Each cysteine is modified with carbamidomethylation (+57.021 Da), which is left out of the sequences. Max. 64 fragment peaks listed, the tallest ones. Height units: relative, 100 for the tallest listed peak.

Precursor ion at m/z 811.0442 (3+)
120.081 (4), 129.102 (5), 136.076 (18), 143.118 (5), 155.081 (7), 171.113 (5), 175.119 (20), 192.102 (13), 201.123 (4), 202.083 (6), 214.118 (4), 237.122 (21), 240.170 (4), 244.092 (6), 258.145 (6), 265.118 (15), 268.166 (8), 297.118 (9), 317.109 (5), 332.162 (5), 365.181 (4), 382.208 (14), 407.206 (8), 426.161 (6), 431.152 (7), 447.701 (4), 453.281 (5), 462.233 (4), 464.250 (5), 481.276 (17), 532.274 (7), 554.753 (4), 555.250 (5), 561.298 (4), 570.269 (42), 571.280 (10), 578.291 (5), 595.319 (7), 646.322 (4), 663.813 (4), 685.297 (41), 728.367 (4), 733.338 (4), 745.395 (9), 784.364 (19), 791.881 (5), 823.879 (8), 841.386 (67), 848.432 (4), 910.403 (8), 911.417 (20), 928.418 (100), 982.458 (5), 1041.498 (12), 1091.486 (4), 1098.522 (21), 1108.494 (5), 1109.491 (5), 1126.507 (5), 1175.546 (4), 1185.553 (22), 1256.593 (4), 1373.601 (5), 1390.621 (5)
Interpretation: YTPGLNVNSNDASGLSGVDYTMR
How sure: firm
Alternative assignments: none
Error: -0.6 ppm
Cleavages seen: 14 of 22
Measured neutral mass: 2430.111 Da
Stretches of unproven order: Y1-T2, P3-L5, V7-D11, T21-M22
Matched peaks: 928.418 y8, 841.386 y7, 570.269 y4, 685.297 y5, 1185.553 y11, 1098.522 y10, 237.122 a2, 175.119 y1, 784.364 y6, 136.076 immonium Y, 481.276 int PGLNV, 265.118 b2, 382.208 int PGLN, 1041.498 y9, 268.166 int PGL, 910.403 y8-H2O, 407.206 y3, 595.319 int PGLNVN, 431.152 int NSND, 532.274 b5, 155.081 int PG, 202.083 int NS, 258.145 int SGL, 143.118 int GL-CO, 171.113 int GL, 317.109 int SND, 1390.621 b14, 1373.601 b14-NH3, 646.322 b6, 214.118 int NV, 728.367 b7-NH3, 1256.593 y12, 201.123 int LS

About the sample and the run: Enzymatic digestion was performed using trypsin. Tandem mass spectra were obtained on Q Exactive by means of HCD fragmentation.